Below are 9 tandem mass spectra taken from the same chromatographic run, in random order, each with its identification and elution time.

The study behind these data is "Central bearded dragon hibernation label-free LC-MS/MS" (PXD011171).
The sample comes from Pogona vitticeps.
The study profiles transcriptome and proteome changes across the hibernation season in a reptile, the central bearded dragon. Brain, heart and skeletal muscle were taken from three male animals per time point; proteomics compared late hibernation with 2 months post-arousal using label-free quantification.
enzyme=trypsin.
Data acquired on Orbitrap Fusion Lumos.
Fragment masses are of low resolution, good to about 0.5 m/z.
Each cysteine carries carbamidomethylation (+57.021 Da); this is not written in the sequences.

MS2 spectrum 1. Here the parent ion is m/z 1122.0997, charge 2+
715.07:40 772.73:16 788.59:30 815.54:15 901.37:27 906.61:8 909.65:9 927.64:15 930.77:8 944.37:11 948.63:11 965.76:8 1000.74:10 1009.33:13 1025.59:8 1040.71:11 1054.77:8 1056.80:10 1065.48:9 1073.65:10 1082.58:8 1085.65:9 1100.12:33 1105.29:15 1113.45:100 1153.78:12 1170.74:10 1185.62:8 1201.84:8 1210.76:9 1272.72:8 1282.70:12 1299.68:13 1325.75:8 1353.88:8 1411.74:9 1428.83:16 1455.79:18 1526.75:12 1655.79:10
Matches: {"ILSEKEDEELLRPVTTSQR": "99%"}
Identified fragments: y12^2 715.07; y13^2 772.73; y7 788.59; b7 815.54; y15^2 901.37; b8 or y8 944.37; y16^2 965.76; y17^2 1009.33; y9-NH3 1040.71; b9 1073.65; precursor-H2O^2 1113.45; y10-NH3 1153.78; y10 1170.74; b11-NH3 or y11-NH3 1282.70; y11 or b11 1299.68; y12-NH3 1411.74; y12 1428.83; b12 1455.79; y13-NH3 1526.75; y14-NH3 1655.79
RT (min): 49.9

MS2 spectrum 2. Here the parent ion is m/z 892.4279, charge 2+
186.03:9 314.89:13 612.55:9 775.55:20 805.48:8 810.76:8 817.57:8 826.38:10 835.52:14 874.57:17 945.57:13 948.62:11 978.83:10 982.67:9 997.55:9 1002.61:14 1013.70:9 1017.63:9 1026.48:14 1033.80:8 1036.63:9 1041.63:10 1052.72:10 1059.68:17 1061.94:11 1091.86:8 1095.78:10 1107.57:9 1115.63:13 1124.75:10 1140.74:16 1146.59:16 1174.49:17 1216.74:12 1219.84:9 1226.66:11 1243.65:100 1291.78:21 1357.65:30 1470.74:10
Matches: {"AIELNPSNAVYYCNR": "99%"}
Identified fragments: y4 612.55; y5 775.55; y6 874.57; y7 945.57; y8 1059.68; y9 1146.59; y10-NH3 1226.66; y10 1243.65; y11 1357.65; y12 1470.74
RT (min): 52.2

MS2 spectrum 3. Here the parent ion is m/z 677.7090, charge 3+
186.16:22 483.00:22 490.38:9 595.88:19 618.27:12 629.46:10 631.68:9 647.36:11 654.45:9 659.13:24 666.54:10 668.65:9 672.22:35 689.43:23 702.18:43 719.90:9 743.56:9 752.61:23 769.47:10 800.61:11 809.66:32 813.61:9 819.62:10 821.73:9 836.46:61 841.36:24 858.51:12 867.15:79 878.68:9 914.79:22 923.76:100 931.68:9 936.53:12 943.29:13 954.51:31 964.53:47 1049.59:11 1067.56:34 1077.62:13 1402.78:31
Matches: {"GKLDNTPDLIKFAQTLEK": "99%"}
Identified fragments: b2 186.16; y8^2 483.00; y4 490.38; y10^2 595.88; y5 618.27; y6 689.43; y12^2 702.18; y13-H2O^2 743.56; y13^2 752.61; y14-H2O^2 800.61; y14^2 809.66; b15^2 821.73; y7 836.46; b8 841.36; y15^2 867.15; b16^2 878.68; y16^2 923.76; b9-H2O 936.53; b17^2 943.29; b9 954.51; y8 964.53; b10-H2O 1049.59; b10 1067.56; y9 1077.62; y12 1402.78
RT (min): 62.6

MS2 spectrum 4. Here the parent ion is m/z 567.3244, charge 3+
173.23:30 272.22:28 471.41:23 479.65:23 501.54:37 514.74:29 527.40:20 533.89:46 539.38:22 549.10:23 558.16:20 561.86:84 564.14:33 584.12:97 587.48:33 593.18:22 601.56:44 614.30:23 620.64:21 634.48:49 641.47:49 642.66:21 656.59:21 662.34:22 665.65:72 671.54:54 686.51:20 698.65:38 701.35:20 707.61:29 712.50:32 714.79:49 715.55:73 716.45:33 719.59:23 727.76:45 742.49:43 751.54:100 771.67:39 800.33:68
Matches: {"TGLVKGGENKEVELVK": "99%"}
Identified fragments: b3 272.22; y8^2 or b14-H2O^3 479.65; y14^3 514.74; y15^3 533.89; b6-NH3 539.38; y5 587.48; y11^2 601.56; y12-H2O^2 656.59; b13-H2O^2 662.34; y12^2 665.65; b13^2 671.54; y13^2 714.79; b14^2 727.76; b8 742.49; y14^2 771.67; y15^2 800.33
RT (min): 39.7

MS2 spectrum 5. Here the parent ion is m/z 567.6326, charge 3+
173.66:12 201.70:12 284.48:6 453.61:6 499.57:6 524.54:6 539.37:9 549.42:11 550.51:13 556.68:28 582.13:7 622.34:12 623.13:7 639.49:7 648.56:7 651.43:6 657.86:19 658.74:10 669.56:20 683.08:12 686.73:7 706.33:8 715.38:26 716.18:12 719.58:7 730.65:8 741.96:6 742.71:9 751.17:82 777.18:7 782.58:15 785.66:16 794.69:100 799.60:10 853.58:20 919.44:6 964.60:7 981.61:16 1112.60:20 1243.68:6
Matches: {"LSADAMMQALLGSKHK": "99%"}
Identified fragments: y2 284.48; y4 499.57; y5-NH3 539.37; y10^2 or y5 556.68; y11^2 622.34; y6-H2O 651.43; y12^2 657.86; y6 669.56; y13-H2O^2 706.33; y13^2 715.38; y14-H2O^2 741.96; y14^2 751.17; y7 782.58; y15-H2O^2 785.66; y15^2 794.69; y8 853.58; b9 919.44; y9-NH3 964.60; y9 981.61; y10 1112.60; y11 1243.68
RT (min): 61.9

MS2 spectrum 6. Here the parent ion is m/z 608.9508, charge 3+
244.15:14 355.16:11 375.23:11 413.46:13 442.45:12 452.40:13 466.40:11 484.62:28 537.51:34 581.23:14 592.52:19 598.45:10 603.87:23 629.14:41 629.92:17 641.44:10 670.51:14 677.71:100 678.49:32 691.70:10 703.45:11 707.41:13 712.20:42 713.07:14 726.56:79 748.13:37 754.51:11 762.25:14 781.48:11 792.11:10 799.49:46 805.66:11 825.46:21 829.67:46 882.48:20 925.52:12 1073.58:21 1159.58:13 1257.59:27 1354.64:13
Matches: {"QDMPPPGGYGPFDYKR": "99%"}
Identified fragments: b2 244.15; b3 375.23; y6^2 413.46; y3 466.40; y13^3 484.62; y4 581.23; y11^2 629.14; y12^2 677.71; y6 825.46; y7 882.48; y10 1159.58
RT (min): 50.3

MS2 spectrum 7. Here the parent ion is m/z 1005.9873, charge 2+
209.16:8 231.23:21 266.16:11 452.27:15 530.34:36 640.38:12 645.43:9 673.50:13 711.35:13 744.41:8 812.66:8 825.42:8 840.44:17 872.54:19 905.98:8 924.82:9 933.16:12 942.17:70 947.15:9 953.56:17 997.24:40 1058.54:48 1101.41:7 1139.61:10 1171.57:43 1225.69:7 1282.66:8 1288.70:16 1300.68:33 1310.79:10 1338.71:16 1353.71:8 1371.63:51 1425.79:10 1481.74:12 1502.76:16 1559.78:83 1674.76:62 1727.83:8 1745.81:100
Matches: {"KHADGMAELGEQVDNLQR": "99%"}
Identified fragments: b2 266.16; b4 452.27; y4 530.34; b6 640.38; y5 645.43; b7 711.35; y6 744.41; b8 840.44; y7 872.54; y17-H2O^2 933.16; y17^2 942.17; b9 953.56; precursor-H2O^2 997.24; y9 1058.54; b11 1139.61; y10 1171.57; y11-H2O 1282.66; y11 1300.68; a13 1338.71; y12-H2O 1353.71; y12 1371.63; b14 1481.74; y13 1502.76; y14 1559.78; y15 1674.76; y16-H2O 1727.83; y16 1745.81
RT (min): 48.4

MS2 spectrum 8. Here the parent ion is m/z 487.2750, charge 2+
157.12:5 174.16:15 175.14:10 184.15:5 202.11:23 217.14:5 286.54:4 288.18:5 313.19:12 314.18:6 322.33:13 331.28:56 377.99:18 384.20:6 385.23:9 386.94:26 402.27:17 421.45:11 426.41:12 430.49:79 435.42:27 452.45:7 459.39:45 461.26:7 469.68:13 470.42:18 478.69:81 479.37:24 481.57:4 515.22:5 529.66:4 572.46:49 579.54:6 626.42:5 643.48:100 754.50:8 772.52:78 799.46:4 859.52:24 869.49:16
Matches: {"NSEALKGVR": "99%"}
Identified fragments: y1-H2O 157.12; a2 174.16; b2-H2O 184.15; b2 202.11; b3-H2O 313.19; y6^2 or b6^2 322.33; y3 331.28; y7-H2O^2 377.99; b4-H2O 384.20; b4-NH3 385.23; y7^2 386.94; b4 402.27; y8-H2O^2 421.45; y8^2 430.49; y4 459.39; precursor-H2O^2 478.69; b5 515.22; y5 572.46; y6 643.48; y7-H2O 754.50; y7 772.52; b8 799.46; y8 859.52
RT (min): 31.2

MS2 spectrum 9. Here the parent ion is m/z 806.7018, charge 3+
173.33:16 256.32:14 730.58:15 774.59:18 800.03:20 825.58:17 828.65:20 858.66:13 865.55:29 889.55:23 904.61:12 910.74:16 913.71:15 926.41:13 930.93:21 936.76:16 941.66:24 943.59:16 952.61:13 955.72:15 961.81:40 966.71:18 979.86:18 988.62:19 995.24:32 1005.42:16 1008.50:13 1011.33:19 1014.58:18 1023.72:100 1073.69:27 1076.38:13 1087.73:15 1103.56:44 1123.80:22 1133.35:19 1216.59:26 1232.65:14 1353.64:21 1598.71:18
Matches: {"TATVGGAMMGSTHIYDMTTVMSR": "99%"}
Identified fragments: y14^2 800.03; y7 825.58; y15^2 865.55; b18-H2O^2 904.61; b18^2 913.71; y16^2 930.93; y17^2 966.71; y18^2 995.24; y19-H2O^2 1014.58; y19^2 1023.72; y9 1103.56; y21^2 1123.80; y10 1216.59; y11 1353.64; y14 1598.71
RT (min): 58.5